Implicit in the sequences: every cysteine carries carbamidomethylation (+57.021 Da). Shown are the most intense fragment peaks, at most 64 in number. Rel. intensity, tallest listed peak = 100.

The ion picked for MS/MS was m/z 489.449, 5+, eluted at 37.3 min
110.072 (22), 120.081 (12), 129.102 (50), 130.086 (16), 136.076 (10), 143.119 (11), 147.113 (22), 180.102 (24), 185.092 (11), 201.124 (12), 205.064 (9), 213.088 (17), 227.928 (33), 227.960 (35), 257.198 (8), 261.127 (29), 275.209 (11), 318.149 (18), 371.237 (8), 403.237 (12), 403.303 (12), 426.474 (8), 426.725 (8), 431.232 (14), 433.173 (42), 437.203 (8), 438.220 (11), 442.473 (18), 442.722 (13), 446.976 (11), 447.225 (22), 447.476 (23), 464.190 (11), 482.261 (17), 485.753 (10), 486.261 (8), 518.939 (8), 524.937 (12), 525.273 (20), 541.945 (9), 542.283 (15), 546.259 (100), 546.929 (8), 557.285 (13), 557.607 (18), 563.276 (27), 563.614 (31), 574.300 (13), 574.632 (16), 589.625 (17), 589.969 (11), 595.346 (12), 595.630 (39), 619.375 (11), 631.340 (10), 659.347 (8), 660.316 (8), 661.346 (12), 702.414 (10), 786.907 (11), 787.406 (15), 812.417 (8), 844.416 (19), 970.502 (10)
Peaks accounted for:
* 110.072 = immonium H
* 120.081 = immonium F
* 129.102 = y1-H2O
* 130.086 = y1-NH3
* 147.113 = y1
* 257.198 = y2-H2O
* 261.127 = b2
* 275.209 = y2
* 318.149 = b3
* 403.237 = a4
* 403.303 = y3
* 431.232 = b4
* 433.173 = int M[Oxidation]GLD
* 464.190 = int PDGGH
* 482.261 = b5-CH4SO
* 485.753 = y8 2+
* 524.937 = y14 3+
* 525.273 = y14 3+ M+1
* 546.259 = b5
* 563.276 = y15 3+
* 563.614 = y15 3+ M+1
* 595.346 = b6-CH4SO
* 595.630 = y16 3+
* 619.375 = y5
* 659.347 = b6
* 661.346 = y11 2+
* 702.414 = y6-CH4SO
* 786.907 = y14 2+
* 787.406 = y14 2+ M+1
* 812.417 = y15-CH4SO 2+
* 844.416 = y15 2+
* 970.502 = y8
Best hit: IM[Oxidation]GLDLPDGGHLTHGFM[Oxidation]TDKKK
Certainty: confident, 99%
Mods: oxidation on M2 and oxidation on M17
Chemical formula: C106H171N29O33S2
Backbone bonds with an ion: 13 of 21
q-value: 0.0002

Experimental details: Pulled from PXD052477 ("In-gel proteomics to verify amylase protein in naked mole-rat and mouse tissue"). The study covers Mus musculus and Heterocephalus glaber. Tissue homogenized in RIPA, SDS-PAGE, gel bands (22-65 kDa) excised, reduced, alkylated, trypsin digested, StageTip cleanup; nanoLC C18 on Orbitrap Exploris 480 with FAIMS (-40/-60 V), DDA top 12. The sample: extract: in-gel tryptic digest. Proteolytic enzyme: trypsin. MS/MS on Orbitrap Exploris 480, fragmentation by HCD.